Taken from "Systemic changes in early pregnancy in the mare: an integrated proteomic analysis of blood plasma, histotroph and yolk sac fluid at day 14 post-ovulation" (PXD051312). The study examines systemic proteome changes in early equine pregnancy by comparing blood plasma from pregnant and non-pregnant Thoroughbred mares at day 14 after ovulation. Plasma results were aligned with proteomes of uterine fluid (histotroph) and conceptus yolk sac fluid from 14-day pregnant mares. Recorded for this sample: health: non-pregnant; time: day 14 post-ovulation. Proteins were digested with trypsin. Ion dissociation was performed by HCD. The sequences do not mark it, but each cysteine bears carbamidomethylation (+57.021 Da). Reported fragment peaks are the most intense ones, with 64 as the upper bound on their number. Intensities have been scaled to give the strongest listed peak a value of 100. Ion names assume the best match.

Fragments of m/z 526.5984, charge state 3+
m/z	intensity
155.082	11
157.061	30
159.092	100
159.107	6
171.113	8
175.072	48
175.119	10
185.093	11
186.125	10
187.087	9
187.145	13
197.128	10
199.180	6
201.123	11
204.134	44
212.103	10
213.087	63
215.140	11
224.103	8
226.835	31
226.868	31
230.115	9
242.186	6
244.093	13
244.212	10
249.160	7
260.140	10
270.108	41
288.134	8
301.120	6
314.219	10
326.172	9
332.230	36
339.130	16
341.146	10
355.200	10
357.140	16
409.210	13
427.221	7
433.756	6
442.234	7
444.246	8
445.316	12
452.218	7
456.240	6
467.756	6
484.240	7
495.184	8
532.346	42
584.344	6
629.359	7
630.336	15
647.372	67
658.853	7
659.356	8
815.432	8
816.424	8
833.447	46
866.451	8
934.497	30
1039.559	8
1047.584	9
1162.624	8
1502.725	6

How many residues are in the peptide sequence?
Its length is 15 residues.

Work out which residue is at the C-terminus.
Lysine, symbol K.

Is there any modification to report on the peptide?
Yes, deamidation on N10.

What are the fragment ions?
204.134 = y2; 332.230 = y3; 445.316 = y4; 532.346 = y5; 647.372 = y6; 833.447 = y7; 934.497 = y8; 467.756 = y8++; 1047.584 = y9; 1162.624 = y10; 630.336 = y11++; 658.853 = y12++; 175.072 = b2; 186.125 = y2-H2O; 314.219 = y3-H2O; 629.359 = y6-H2O; 816.424 = y7-NH3; 157.061 = b2-H2O; 244.093 = b3-H2O; 155.082 = internal GP; 185.093 = internal PD-CO; 187.145 = internal LT-CO; 197.128 = internal LT-H2O; 201.123 = internal SL; 213.087 = internal PD; 215.140 = internal LT; 242.186 = internal LK; 260.140 = internal TW-CO; 270.108 = internal GPD; 288.134 = internal TW; 326.172 = internal PDL; 357.140 = internal SGPD; 427.221 = internal PDLT; 444.246 = internal N(+0.98)SLK; 159.092 = imm. W; 659.356 = y12++ 13C

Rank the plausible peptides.
SSSGPDLTWN(+0.98)SLKGK - very high, 99%

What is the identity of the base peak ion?
That's imm. W at m/z 159.092, in other words the immonium ion of tryptophan.